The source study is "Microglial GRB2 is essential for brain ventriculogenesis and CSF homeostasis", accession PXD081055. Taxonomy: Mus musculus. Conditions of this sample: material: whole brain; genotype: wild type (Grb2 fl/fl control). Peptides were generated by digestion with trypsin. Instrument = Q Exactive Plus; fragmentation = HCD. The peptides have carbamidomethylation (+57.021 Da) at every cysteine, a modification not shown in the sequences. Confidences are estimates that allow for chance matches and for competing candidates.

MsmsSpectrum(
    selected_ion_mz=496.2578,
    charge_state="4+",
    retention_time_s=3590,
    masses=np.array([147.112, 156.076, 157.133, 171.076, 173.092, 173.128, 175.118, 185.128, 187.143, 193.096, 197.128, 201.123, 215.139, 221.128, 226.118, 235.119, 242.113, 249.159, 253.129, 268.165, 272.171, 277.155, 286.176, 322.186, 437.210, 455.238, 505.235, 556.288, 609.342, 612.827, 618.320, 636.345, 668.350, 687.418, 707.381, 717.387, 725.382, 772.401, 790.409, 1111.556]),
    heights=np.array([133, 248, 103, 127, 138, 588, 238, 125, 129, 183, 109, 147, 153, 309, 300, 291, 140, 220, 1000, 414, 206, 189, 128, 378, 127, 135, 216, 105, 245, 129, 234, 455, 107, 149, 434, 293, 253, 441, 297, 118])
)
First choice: SSTSAVPQITTHYTVHPR
ID confidence: 90%
Lower-ranked matches: nothing close
Chemical formula: C86H136N26O28
Calculated monoisotopic mass: 1981.0017 Da
Precursor error: +0.2 ppm
Intensity explained: 25%
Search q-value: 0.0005
Species: Mus musculus
Measured neutral mass: 1981.002 Da
Specificity: one end was not made by the enzyme
Residues whose order the peaks leave open: S1-V6, P7-Q8, T14-H16
Fragment annotation:
772.401 → y6
268.165 → int(AVP)
725.382 → y12²⁺
609.342 → y5
175.118 → y1
272.171 → y2
455.238 → y7²⁺
612.827 → y10²⁺
1111.556 → y9
668.350 → y11-NH3²⁺
556.288 → y9²⁺